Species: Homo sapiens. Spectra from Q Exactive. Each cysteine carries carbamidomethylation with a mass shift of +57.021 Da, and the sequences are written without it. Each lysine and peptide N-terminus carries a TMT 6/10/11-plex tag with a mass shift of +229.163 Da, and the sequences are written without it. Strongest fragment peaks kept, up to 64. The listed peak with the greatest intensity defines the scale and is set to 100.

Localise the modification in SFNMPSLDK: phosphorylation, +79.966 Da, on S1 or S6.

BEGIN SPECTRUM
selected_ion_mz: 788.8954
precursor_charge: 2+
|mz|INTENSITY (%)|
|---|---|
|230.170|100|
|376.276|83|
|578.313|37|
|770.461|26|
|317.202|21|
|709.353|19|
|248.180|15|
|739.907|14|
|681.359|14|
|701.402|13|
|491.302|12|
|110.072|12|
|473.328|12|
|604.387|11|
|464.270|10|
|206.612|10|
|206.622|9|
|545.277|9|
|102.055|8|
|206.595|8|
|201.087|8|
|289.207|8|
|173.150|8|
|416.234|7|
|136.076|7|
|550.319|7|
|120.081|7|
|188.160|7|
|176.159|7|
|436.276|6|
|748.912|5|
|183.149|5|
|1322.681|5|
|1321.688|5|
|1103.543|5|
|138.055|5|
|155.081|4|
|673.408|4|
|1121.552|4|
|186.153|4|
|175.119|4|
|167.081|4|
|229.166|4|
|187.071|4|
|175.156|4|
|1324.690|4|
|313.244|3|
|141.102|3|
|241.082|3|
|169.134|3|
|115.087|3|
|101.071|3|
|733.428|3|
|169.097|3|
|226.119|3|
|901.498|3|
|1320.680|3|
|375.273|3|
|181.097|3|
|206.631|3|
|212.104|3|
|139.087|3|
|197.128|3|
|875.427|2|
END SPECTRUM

The ions b1 at 317.202, b3 at 578.313 and b4 at 709.353 fit S6 and not S1. The site turns out to be S6: SFNMPS(ph)LDK.

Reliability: confident
Ions assigned:
120.081,immonium F
230.170,tag ion
289.207,a1
317.202,b1
376.276,y1
436.276,a2
464.270,b2
491.302,y2
550.319,a3
578.313,b3
604.387,y3
673.408,y4-H3PO4
681.359,a4
709.353,b4
739.907,precursor-H3PO4^2+
770.461,y5-H3PO4
875.427,b6-H3PO4
901.498,y6-H3PO4
1103.543,b8-H3PO4